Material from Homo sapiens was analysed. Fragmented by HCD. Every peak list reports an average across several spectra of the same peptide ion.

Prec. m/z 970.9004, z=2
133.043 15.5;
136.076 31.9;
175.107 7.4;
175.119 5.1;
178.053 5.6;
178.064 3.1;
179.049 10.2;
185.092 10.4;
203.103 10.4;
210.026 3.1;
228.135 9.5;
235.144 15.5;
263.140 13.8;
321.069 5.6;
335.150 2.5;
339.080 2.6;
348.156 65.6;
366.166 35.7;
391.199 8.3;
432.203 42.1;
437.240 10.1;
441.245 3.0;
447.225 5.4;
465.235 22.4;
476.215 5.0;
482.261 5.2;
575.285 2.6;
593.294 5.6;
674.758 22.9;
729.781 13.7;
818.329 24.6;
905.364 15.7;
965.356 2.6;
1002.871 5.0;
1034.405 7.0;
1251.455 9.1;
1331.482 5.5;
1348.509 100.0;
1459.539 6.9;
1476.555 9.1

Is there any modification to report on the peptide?
Yes, this peptide has carbamidomethylation on C8, carbamidomethylation on C12 and carbamidomethylation on C16.

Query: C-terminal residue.
The residue is cysteine (C).

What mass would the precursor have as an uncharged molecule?
The expression (m/z − 1.00728) × 2 evaluates to 1939.786 Da.

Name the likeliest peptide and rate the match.
TTYVQPGC[+57.0215]ESPC[+57.0215]EPRC[+57.0215], 99%

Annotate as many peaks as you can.
y11 (1348.509) | b3-H2O (348.156) | y3 (432.203) | b3 (366.166) | immonium Y (136.076) | y6 (818.329) | y11++ (674.758) | b4 (465.235) | y7 (905.364) | immonium C(cam) (133.043) | YV-CO internal (235.144) | YV internal (263.140) | y12-H2O++ (729.781) | b2 (203.103) | b2-H2O (185.092) | y1 (179.049) | a4 (437.240) | VQ internal (228.135) | y10 (1251.455) | YVQ internal (391.199) | a2 (175.107) | y8 (1034.405) | y12-NH3 (1459.539) | b5 (593.294) | y11-NH3 (1331.482) | b4-H2O (447.225) | b5-H2O (575.285) | y2 (335.150)

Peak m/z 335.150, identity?
That peak, m/z 335.150, is y2: the last 2 residues (RC), charge 1+.

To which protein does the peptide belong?
Keratin-associated protein 3-1 (KRTAP3-1, Q9BYR8), residues 83 to 98.

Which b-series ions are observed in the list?
b2, b3, b4 and b5.

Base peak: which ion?
The ion at m/z 1348.509 is y11, corresponding to the last 11 residues (PGCESPCEPRC), charge 1+.